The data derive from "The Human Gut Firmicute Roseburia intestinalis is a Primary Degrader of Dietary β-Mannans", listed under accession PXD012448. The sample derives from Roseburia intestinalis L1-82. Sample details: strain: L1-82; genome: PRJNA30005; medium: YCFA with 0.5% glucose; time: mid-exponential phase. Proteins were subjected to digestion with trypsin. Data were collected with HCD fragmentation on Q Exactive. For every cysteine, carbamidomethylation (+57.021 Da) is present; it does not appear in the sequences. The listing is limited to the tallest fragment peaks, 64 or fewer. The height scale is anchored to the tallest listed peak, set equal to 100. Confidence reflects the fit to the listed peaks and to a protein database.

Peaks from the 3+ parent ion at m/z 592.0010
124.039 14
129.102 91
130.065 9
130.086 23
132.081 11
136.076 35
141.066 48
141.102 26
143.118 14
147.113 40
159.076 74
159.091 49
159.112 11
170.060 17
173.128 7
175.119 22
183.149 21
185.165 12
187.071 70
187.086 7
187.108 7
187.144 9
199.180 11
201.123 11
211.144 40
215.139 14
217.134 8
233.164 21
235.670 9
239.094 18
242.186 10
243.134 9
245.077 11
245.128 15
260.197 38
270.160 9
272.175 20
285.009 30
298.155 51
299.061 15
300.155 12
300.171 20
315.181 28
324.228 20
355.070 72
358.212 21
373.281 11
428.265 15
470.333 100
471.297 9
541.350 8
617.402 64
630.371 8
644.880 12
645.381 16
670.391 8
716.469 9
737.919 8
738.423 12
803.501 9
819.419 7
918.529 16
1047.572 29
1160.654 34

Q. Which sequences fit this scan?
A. GEIWKIEDSVFPLIK
Assignment confidence: firm, 99%
Alternatives: none found

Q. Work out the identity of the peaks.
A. y4 (470.333) | y1-18 (129.102) | a2 (159.076) | b2 (187.071) | y5 (617.402) | Imm-W (159.091) | y1 (147.113) | PL internal (211.144) | y2 (260.197) | y10 (1160.654) | y9 (1047.572) | WK internal (315.181) | y1-17 (130.086) | PL-28 internal (183.149) | FPL internal (358.212) | PLI internal (324.228) | IW-28 internal (272.175) | IW internal (300.171) | y8 (918.529) | y11^2 M+1 (645.381) | IWK internal (428.265) | FP internal (245.128) | EI-28 internal (215.139) | b3 (300.155) | y11^2 (644.880) | y12^2 M+1 (738.423) | ED internal (245.077) | SV-28 internal (159.112) | y3 (373.281) | y2-18 (242.186) | y7 (803.501) | y3^2 (187.144) | FPLI internal (471.297) | EI internal (243.134) | y4^2 (235.670) | y6 (716.469) | IWKI internal (541.350) | y12^2 (737.919) | FP-28 internal (217.134) | SV internal (187.108)

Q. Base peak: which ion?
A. m/z: 470.333 | Ion: y4 | Description: the last 4 residues (PLIK), charge 1+

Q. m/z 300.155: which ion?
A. The peak at m/z 300.155 is b3: the first 3 residues (GEI), charge 1+.

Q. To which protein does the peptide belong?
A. Ribosomal RNA large subunit methyltransferase K (rlmK, C7GD09), residues 203 to 217.